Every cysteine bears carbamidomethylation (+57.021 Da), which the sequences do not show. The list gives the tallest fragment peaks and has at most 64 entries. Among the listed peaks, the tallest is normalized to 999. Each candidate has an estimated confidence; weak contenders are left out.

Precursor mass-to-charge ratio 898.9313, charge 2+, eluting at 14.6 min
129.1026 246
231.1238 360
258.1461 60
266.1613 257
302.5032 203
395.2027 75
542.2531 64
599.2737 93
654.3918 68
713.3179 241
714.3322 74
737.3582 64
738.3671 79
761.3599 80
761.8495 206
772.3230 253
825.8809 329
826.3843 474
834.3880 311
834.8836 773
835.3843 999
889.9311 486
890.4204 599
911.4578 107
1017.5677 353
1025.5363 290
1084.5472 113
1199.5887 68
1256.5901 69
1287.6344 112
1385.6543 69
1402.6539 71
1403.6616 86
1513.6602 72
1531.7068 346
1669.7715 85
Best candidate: KHEDFDKAINGHEEK (almost certain)
Explained intensity: 74% | Cleavages seen: 10 of 14 | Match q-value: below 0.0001 | Residues whose order the peaks leave open: F5-D6, K7-I9, H12-E13
Assignments:
* 542.2531 = y4
* 599.2737 = y5
* 713.3179 = y6
* 1025.5363 = y9
* 1287.6344 = y11
* 1402.6539 = y12
* 1531.7068 = y13
* 834.8836 = y14++
* 266.1613 = b2
* 395.2027 = b3
* 772.3230 = b6
* 1084.5472 = b9
* 761.3599 = b13++
* 825.8809 = b14++
* 129.1026 = y1-H2O
* 258.1461 = y2-H2O
* 1385.6543 = y12-NH3
* 826.3843 = y14-NH3++
* 889.9311 = p-H2O++
* 890.4204 = p-NH3++
* 835.3843 = y14++ iso1
* 1403.6616 = y12 iso1

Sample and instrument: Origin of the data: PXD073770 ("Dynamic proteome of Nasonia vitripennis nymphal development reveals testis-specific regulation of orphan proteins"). Material from Nasonia vitripennis was analysed. Digest: trypsin. Analysis was carried out on Q Exactive HF.